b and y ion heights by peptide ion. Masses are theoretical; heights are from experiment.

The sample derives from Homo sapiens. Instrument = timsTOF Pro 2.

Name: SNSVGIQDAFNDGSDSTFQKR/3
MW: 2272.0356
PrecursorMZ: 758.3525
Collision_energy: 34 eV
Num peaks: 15
388.1827 758 b4+
431.2725 901 y3+
558.2882 655 b6+
578.3409 804 y4+
679.3886 752 y5+
686.3468 568 b7+
766.4206 379 y6+
794.3553 683 y14++
858.3846 821 y15++
881.4476 987 y7+
943.4374 999 y17++
968.4796 637 y8+
992.9716 597 y18++
1036.4875 758 y19++
1140.5280 706 y10+

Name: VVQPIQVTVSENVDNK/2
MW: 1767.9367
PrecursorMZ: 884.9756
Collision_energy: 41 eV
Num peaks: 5
327.2027 999 b3+
764.4665 629 b7+
805.3687 700 y7+
904.4371 513 y8+
1442.7485 331 y13+

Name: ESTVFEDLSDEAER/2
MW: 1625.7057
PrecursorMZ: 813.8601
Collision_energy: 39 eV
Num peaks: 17
304.1616 244 y2+
318.1296 246 b3+
375.1987 334 y3+
417.1980 260 b4+
504.2412 322 y4+
564.2664 197 b5+
619.2682 158 y5+
693.3090 246 b6+
706.3002 999 y6+
808.3359 121 b7+
819.3843 661 y7+
921.4200 205 b8+
934.4113 328 y8+
1008.4520 220 b9+
1063.4539 412 y9+
1210.5222 181 y10+
1309.5907 244 y11+

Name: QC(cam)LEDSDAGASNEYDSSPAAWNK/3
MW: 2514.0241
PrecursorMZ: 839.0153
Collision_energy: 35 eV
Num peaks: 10
261.1557 785 y2+
447.2350 534 y3+
518.2722 622 y4+
634.2831 999 y11++
646.2501 597 b5+
686.3621 880 y6+
773.3940 610 y7+
848.3091 459 b7+
976.3677 723 b9+
1138.5164 773 y10+

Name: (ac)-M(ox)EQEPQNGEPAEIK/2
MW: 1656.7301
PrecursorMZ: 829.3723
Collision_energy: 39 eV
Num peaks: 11
260.1969 999 y2+
447.1544 752 b3+
557.3293 348 y5+
576.1970 396 b4+
743.3934 647 y7+
801.3083 526 b6+
857.4363 490 y8+
972.3727 150 b8+
1082.5476 291 y10+
1101.4153 53 b9+
1211.5902 303 y11+

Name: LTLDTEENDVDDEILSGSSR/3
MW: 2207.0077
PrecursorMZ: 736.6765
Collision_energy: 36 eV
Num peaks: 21
349.1830 890 y3+
406.2045 999 y4+
443.2500 397 b4+
493.2365 854 y5+
544.2977 260 b5+
589.2884 487 y11++
606.3206 893 y6+
673.3403 238 b6+
719.4046 283 y7+
802.3829 280 b7+
848.4472 137 y8+
883.3898 243 y16++
916.4258 372 b8+
963.4742 386 y9+
1031.4528 361 b9+
1078.5011 218 y10+
1130.5211 378 b10+
1177.5696 325 y11+
1245.5481 311 b11+
1360.5751 182 b12+
1489.6177 258 b13+

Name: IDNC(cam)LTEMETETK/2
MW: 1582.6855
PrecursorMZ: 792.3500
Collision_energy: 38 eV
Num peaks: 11
343.1612 919 b3+
478.2508 808 y4+
503.1919 590 b4+
607.2933 755 y5+
616.2759 973 b5+
717.3236 531 b6+
867.3764 733 y7+
968.4241 399 y8+
977.4067 526 b8+
1081.5082 558 y9+
1241.5388 999 y10+

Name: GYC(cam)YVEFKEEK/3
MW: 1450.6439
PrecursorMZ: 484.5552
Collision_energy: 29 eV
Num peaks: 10
276.1554 397 y2+
381.1227 359 b3+
405.1980 313 y3+
533.2930 407 y4+
536.2715 529 y8++
616.2868 999 y9++
680.3614 480 y5+
809.4039 251 y6+
908.4724 491 y7+
1071.5356 181 y8+

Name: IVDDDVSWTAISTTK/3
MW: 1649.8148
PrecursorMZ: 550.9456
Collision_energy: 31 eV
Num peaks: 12
248.1605 685 y2+
436.2402 481 y4+
549.3243 489 y5+
558.2406 673 b5+
620.3614 999 y6+
657.3090 534 b6+
721.4091 640 y7+
744.3410 705 b7+
907.4883 563 y8+
994.5204 864 y9+
1031.4680 216 b9+
1102.5051 624 b10+

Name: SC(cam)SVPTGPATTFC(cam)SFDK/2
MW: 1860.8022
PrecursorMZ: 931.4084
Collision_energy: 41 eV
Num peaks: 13
248.0699 979 b2+
335.1020 999 b3+
434.1704 884 b4+
496.2402 814 y4+
531.2231 500 b5+
632.2708 515 b6+
656.2708 814 y5+
803.3392 445 y6+
904.3869 400 y7+
1173.5245 265 y10+
1230.5459 345 y11+
1331.5936 330 y12+
1428.6464 584 y13+

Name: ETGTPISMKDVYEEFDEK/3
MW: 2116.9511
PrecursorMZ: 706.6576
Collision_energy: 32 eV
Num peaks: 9
276.1554 874 y2+
389.1667 999 b4+
391.1823 845 y3+
538.2507 639 y4+
796.3359 440 y6+
865.4031 902 y14++
915.9269 491 y15++
959.3993 457 y7+
1060.4979 400 b10+

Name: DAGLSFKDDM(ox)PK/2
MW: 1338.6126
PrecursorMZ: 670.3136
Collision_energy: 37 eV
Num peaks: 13
244.0928 718 b3+
244.1656 999 y2+
357.1768 487 b4+
391.2010 763 y3+
444.2089 562 b5+
506.2279 627 y4+
591.2773 748 b6+
621.2549 567 y5+
719.3723 341 b7+
749.3498 793 y6+
834.3992 567 b8+
896.4182 186 y7+
983.4503 954 y8+

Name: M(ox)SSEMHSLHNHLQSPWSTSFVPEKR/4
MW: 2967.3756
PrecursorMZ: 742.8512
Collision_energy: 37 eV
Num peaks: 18
265.1583 526 y4++
303.2139 668 y2+
432.2565 363 y3+
451.1493 448 b4+
529.3093 999 y4+
628.3777 562 y5+
654.2664 366 b11++
710.8085 608 b12++
719.2487 501 b6+
774.8378 629 b13++
775.4461 185 y6+
818.3538 107 b14++
862.4781 960 y7+
959.9198 345 b16++
963.5258 359 y8+
1050.5579 281 y9+
1097.4757 363 b19++
1220.5441 43 b21++